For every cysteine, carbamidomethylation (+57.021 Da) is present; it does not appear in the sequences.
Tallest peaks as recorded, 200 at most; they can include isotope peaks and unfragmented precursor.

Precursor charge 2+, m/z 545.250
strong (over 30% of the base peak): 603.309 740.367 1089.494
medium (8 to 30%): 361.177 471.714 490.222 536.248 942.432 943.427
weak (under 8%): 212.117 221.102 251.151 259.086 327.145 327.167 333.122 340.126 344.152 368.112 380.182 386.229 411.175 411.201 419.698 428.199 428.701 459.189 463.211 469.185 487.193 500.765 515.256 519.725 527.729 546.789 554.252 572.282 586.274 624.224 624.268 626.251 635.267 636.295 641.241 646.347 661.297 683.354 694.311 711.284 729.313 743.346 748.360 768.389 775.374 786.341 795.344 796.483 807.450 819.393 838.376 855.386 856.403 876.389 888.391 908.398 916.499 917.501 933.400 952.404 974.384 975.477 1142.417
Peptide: FSDHIEEGR [high]
Modified residues: none; Elemental formula: C46H68N14O17; Calculated monoisotopic mass: 1088.4887 Da; Cleavages seen: 6 of 8; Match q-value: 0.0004; Protein match: Flavin-containing monooxygenase 3 (Fmo3, P97501); Position in protein: 43-51; Protein's organism: Mus musculus; Residues the ladder does not order: E7-R9
Explained peaks: 251.151 (internal HI), 340.126 (internal SDH), 344.152 (y_3-NH3), 361.177 (y_3), 428.199 (y_7++), 463.211 (y_8-NH3++), 469.185 (b_4-H2O), 471.714 (y_8++), 487.193 (b_4), 490.222 (y_4), 536.248 (parent-H2O++), 586.274 (y_5-NH3), 603.309 (y_5), 729.313 (b_6), 740.367 (y_6), 838.376 (y_7-NH3), 855.386 (y_7), 942.432 (y_8), 1089.494 (parent)

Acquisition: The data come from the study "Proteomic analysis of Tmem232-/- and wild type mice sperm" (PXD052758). Sample organism: Mus musculus. Conditions of this sample: material: sperm from caudal epididymis; time: 8 weeks old; multiplexed genotypes: Tmem232 knockout and wild type. Protease for the digest: trypsin. Measurements were performed with timsTOF Pro as the instrument. Note that fragments of known charge are reported as if singly charged.